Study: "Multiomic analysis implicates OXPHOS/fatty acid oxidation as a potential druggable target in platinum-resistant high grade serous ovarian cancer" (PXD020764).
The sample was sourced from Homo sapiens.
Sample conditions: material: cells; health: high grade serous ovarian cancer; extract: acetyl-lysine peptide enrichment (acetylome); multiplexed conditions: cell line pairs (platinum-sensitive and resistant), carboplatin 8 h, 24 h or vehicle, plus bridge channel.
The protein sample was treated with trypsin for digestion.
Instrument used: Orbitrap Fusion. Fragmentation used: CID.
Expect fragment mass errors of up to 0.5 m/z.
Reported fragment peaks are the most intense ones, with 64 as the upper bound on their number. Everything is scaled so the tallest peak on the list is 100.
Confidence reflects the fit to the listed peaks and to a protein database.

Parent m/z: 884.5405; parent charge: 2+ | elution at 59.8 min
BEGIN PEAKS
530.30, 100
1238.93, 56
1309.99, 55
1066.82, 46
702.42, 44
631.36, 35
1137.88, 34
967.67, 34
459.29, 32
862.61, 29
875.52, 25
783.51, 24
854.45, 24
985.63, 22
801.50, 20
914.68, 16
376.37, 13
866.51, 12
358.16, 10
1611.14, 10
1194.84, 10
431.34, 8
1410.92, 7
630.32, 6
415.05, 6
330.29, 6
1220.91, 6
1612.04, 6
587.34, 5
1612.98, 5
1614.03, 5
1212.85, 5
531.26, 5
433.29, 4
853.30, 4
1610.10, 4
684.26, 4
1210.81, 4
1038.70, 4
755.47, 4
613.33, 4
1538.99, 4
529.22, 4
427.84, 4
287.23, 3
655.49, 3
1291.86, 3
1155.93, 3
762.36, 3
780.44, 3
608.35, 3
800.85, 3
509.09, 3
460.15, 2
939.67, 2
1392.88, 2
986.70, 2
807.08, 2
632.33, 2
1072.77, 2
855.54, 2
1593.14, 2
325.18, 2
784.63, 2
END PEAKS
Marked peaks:
376.37,y1 +K(tmt)
433.29,y2 +G
530.30,y3 +P
631.36,y4 +T
702.42,y5 +A
801.50,y6 +V
914.68,y7 +L
985.63,y8 +A
1155.93,y9 +K(ac)
1212.85,y10 +G
1309.99,y11 +P
655.49,y11++
1410.92,y12 +T
287.23,b1 +(tmt)-G
358.16,b2 +A
459.29,b3 +T
613.33,b5 +PG
783.51,b6 +K(ac)
854.45,b7 +A
967.67,b8 +L
1066.82,b9 +V
1137.88,b10 +A
1238.93,b11 +T
1194.84,y10-H2O
1291.86,y11-H2O
1220.91,b11-H2O
330.29,a2
431.34,a3
755.47,a6
939.67,a8
1038.70,a9
1210.81,a11
875.52,parent-H2O++
460.15,b3 13C
531.26,y3 13C
632.33,y4 13C
855.54,b7 13C
986.70,y8 13C
Leading candidate: (tmt)-GATPGK(ac)ALVATPGK(tmt)
Conf.: very strong, 99%
Modifications: a TMT 6/10/11-plex tag on the N-terminus, acetylation on K6 and a TMT 6/10/11-plex tag on K14 | From protein: Nucleolin (NCL, P19338) | Taxon: Homo sapiens | Measured neutral mass: 1767.066 Da | Residues the ladder does not order: none